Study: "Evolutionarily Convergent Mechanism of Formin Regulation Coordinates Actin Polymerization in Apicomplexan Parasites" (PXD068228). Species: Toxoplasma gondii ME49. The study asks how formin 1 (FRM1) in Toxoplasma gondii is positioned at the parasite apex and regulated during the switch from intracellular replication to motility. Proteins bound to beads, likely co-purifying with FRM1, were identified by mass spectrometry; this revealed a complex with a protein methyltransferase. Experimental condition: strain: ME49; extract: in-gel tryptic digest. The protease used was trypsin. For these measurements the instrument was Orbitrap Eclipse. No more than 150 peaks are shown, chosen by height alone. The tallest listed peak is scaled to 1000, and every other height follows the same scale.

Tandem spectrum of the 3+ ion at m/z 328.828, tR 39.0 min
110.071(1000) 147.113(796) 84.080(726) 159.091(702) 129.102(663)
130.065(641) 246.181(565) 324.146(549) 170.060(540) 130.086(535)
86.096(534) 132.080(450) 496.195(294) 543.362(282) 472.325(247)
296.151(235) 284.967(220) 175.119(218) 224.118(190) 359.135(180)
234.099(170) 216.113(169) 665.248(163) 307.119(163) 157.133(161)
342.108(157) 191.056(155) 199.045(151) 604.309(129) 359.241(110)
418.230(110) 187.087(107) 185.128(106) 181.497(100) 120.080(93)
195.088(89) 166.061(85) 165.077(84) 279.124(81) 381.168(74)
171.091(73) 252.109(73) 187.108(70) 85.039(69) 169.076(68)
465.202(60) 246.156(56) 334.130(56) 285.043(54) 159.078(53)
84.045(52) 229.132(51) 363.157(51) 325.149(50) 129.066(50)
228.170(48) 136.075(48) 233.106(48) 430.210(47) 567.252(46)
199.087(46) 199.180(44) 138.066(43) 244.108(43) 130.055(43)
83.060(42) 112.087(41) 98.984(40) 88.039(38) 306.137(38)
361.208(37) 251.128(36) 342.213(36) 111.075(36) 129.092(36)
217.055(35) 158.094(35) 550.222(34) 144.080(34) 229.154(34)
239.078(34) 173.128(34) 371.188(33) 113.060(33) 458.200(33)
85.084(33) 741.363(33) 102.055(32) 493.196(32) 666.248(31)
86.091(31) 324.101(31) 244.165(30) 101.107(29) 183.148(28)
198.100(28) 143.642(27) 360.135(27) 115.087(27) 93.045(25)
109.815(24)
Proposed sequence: GWHWGDVK
Confidence in the match: 0.99
Modified residues: none
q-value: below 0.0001
Organism: Toxoplasma gondii
Observed mass: 983.462 Da
Order not fixed by the main ion series: G1-W2
Peak annotations:
y1+	147.113
y2+	246.181
y3+	361.208
y4+	418.230
y5+	604.309
y6+	741.363
y6++	371.188
b2+	244.108
b3+	381.168
b4+	567.252
y1-H2O+	129.102
y1-NH3+	130.086
y2-H2O+	228.170
y2-NH3+	229.154
b3-H2O+	363.157
a2+	216.113
int(WGD)	359.135
int(WGDV)	458.200
int(HWGD)	496.195
immonium K-NH3	84.080
immonium D	88.039
immonium K	101.107
immonium H	110.071
immonium W	159.091
immonium K-NH3 isotope	85.084
immonium H isotope	111.075
int(WGD) isotope	360.135